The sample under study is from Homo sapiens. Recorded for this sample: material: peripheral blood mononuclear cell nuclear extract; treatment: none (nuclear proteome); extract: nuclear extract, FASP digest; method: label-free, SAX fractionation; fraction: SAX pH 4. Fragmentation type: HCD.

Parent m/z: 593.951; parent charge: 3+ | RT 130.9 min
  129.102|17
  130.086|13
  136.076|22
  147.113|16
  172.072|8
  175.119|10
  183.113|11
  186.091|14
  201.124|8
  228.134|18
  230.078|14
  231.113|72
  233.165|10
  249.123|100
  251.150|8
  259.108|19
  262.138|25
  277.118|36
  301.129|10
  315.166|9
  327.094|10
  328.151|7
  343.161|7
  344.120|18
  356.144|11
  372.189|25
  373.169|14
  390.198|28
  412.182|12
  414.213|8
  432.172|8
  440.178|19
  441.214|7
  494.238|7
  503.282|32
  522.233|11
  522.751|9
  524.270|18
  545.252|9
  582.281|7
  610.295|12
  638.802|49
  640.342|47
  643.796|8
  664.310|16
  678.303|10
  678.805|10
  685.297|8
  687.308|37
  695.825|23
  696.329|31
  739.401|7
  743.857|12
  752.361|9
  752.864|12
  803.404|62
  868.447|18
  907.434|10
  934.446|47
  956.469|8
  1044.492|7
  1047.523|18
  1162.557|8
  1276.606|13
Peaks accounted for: 147.113 -> y_1 | 262.138 -> y_2 | 503.282 -> y_4 | 640.342 -> y_5 | 803.404 -> y_6 | 934.446 -> y_7 | 1047.523 -> y_8 | 524.270 -> y_8^2+ | 1162.557 -> y_9 | 610.295 -> y_10^2+ | 1276.606 -> y_11 | 638.802 -> y_11^2+ | 752.361 -> y_13^2+ | 277.118 -> b_2 | 390.198 -> b_3 | 695.825 -> b_12^2+ | 129.102 -> y_1-18 | 130.086 -> y_1-17 | 373.169 -> y_3-17 | 743.857 -> y_13-17^2+ | 259.108 -> b_2-18 | 372.189 -> b_3-18 | 687.308 -> b_12-17^2+ | 249.123 -> a_2 | 172.072 -> NG internal | 228.134 -> LN internal | 230.078 -> GGD internal | 251.150 -> HI internal | 301.129 -> YH internal | 343.161 -> GGDL internal | 344.120 -> NGGD internal | 414.213 -> YHI internal | 432.172 -> MYH internal | 494.238 -> HIQD internal | 545.252 -> LMYH internal | 136.076 -> immonium Y | 696.329 -> b_12^2+ isotope | 752.864 -> y_13^2+ isotope
First choice: EFLNGGDLMYHIQDK, probability 99%
Calculated monoisotopic mass: 1778.8298 Da | Matched intensity: 72% | Source protein: Protein kinase C delta type (PRKCD, Q05655) | Residues: 428-442 | Stretches of unproven order: E1-F2